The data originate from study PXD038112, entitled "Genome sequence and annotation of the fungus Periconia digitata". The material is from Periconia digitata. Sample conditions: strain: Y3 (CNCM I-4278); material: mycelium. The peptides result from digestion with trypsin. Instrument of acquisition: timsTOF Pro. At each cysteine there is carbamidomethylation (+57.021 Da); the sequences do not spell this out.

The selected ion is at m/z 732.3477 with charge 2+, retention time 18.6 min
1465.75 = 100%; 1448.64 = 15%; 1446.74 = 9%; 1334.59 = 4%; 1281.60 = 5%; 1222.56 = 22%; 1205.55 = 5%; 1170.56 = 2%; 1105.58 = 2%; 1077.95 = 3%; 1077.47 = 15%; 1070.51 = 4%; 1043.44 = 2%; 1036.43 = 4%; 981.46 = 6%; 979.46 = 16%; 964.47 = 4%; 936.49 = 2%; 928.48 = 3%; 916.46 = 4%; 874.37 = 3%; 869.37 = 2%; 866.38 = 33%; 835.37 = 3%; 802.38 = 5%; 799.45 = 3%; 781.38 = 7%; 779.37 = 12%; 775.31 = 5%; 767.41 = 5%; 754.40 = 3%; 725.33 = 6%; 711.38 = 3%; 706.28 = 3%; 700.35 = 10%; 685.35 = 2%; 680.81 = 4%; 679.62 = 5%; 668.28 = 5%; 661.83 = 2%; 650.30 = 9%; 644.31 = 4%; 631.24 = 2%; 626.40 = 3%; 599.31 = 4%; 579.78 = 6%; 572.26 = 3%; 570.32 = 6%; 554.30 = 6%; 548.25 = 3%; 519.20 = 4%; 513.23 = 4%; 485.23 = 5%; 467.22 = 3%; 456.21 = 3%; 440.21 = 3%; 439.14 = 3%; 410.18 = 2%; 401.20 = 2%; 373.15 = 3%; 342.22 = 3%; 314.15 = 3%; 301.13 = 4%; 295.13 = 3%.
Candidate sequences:
1. LQNEISLEQDM(ox)K (prob. 0.90)
Modifications: oxidation on M11
Elemental formula: C60H102N16O24S
Calculated mass: 1462.6974 Da
Mass error: -11.3 ppm
Cleavages seen: 5 of 11
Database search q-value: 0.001
Protein's organism: Periconia digitata
Fragment annotation:
| m/z | ion |
|---|---|
| 866.38 | y7 |
| 1222.56 | y10 |
| 979.46 | y8 |
| 779.37 | y6 |
| 700.35 | parent-CH4SO^2 |
| 1205.55 | y10-NH3 |
| 467.22 | b4-H2O |
| 1170.56 | b10 |
| 685.35 | b6 |